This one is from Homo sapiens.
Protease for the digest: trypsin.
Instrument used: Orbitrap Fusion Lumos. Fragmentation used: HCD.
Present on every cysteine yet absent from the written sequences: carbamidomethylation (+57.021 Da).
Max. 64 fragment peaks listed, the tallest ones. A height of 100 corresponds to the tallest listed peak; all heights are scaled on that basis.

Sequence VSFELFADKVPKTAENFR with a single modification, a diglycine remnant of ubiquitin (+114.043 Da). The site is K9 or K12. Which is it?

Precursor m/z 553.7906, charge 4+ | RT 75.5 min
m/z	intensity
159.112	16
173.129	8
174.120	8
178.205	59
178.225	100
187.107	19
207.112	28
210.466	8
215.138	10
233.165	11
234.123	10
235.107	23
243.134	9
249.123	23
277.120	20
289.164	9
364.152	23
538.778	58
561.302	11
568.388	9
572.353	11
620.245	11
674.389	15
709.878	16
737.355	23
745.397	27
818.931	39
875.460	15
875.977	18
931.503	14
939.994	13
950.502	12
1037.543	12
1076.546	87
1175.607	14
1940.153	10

The answer is K12, corresponding to VSFELFADKVPK[GG]TAENFR. What is seen for y8++ at 538.778, y8 at 1076.546 and y9 at 1175.607 fits K12 and does not fit K9.

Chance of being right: 0.99
Marked peaks:
159.11	a2
187.11	b2
207.11	int SF-CO
215.14	int EL-CO
235.11	int SF
243.13	int EL
249.12	int FE-CO
277.12	int FE
364.15	int SFE
538.78	y8++
709.88	y11++
737.36	y6
745.40	y12++
818.93	y13++
875.46	y14++
939.99	y15++
1037.54	b9
1076.55	y8
1175.61	y9